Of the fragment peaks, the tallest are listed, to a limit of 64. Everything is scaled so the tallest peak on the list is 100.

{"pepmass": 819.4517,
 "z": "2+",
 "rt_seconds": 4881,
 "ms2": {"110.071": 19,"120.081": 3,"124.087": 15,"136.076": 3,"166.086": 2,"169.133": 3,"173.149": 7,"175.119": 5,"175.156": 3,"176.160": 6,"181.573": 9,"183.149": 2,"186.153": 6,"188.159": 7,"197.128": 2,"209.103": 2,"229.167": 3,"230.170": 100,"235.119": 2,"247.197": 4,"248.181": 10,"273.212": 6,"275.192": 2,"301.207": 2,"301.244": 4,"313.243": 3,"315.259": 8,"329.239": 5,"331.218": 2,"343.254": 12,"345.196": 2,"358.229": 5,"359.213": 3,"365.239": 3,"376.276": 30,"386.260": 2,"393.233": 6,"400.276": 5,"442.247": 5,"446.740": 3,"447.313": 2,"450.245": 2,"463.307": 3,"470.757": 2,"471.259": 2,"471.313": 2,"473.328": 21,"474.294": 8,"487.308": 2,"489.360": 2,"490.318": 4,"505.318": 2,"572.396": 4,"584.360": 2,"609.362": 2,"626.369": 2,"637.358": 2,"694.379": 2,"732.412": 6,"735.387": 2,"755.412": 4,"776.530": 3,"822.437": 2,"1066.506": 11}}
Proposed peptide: (tmt)-LMYGQEDVPK(tmt)
Estimated confidence: 0.99
Molecular formula: C68[13C]8H122N14[15N]2O21S; Calculated mass: 1636.8900 Da; Matched intensity: 50%; Bond coverage: 8 of 9; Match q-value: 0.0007; Taxon: Mus musculus
Peaks accounted for: {"y1": 376.28, "y2": 473.33, "y3": 572.40, "b1": 343.25, "b2": 474.29, "b3": 637.36, "b4": 694.38, "b5": 822.44, "b7": 1066.51, "a1": 315.26, "a3": 609.36, "imm Y": 136.08, "whole tag": 230.17}

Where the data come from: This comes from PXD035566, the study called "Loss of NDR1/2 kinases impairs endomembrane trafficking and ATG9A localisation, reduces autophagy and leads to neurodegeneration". The sample was prepared from Mus musculus. Recorded for this sample: strain: C57BL/6J background; material: hippocampus; time: postnatal day 20; extract: total proteome (phospho-enrichment flow-through), high-pH reversed-phase fraction; tmt mix: 5 control and 5 Ndr1/2 double knockout hippocampi; fraction: high-pH fraction 4. Cleavage enzyme: trypsin. Instrument and fragmentation method: Orbitrap Eclipse, HCD.